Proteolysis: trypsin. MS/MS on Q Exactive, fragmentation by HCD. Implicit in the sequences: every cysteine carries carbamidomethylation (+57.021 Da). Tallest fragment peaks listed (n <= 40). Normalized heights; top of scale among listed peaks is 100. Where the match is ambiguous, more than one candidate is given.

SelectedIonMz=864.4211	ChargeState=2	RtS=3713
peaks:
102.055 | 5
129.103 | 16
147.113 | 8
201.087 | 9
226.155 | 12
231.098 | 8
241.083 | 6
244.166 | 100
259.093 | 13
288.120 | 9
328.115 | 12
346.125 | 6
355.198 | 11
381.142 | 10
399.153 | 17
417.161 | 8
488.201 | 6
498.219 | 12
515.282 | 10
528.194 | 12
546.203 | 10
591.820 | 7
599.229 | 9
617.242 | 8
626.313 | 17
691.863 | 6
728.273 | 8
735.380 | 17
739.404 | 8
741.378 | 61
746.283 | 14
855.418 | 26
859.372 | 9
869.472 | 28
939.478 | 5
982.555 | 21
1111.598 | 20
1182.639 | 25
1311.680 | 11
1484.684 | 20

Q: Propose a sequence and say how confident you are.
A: EESAEAELKPEAAEPK
Match probability: 0.99

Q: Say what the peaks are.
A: 102.055 a1, 129.103 y1-H2O, 147.113 y1, 201.087 internal AE, 226.155 y2-H2O, 231.098 a2, 241.083 b2-H2O, 244.166 y2, 259.093 b2, 288.120 internal ESA, 328.115 b3-H2O, 346.125 b3, 355.198 y3-H2O, 399.153 b4-H2O, 417.161 b4, 498.219 internal PEAAE, 515.282 y5, 528.194 b5-H2O, 546.203 b5, 591.820 y11 2+, 599.229 b6-H2O, 617.242 b6, 626.313 y6-H2O, 691.863 y13 2+, 728.273 b7-H2O, 735.380 y14 2+, 741.378 y7, 746.283 b7, 855.418 precursor-H2O 2+, 859.372 b8, 869.472 y8, 982.555 y9, 1111.598 y10, 1182.639 y11, 1311.680 y12, 1484.684 b14

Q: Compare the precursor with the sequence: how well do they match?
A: The deviation from the calculated m/z of 864.4203 is +0.9 ppm.

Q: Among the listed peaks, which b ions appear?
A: b2, b3, b4, b5, b6, b7, b8 and b14.